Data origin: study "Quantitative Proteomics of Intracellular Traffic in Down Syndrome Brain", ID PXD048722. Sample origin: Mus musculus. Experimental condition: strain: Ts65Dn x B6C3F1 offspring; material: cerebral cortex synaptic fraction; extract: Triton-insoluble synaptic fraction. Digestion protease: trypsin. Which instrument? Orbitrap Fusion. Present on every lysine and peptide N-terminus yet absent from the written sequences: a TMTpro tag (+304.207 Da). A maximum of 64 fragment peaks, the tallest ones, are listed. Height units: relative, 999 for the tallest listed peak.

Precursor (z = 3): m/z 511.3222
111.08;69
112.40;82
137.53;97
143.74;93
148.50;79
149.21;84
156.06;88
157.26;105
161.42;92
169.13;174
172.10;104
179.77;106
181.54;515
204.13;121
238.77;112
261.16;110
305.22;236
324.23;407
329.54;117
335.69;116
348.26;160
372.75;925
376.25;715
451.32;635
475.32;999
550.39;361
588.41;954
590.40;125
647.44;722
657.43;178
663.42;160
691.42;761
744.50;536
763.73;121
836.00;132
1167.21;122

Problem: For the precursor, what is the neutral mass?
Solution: Neutral mass: 1530.945 Da; formula: (m/z − 1.00728) × 3.

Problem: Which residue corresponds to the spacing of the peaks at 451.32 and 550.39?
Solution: Taking the difference yields 99.07, in agreement with valine (V), residue mass 99.07.

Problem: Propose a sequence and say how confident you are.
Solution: AVLCPPPVK [high]

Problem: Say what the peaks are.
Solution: whole tag (305.22); y3^2 (324.23); a1 (348.26); y4^2 (372.75); b1 (376.25); y1 (451.32); b2 (475.32); y2 (550.39); b3 (588.41); y3 (647.44); a4 (663.42); b4 (691.42); y4 (744.50)

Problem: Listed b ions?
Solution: b1, b2, b3 and b4.

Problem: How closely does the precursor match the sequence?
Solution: The deviation from the calculated m/z of 511.3224 is -0.3 ppm.

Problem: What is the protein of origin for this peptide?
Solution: Ras-related C3 botulinum toxin substrate 1 (Rac1, P63001), residues 175 to 183; it is shared, with other genes numbering 1.

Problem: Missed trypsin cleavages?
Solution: No missed sites.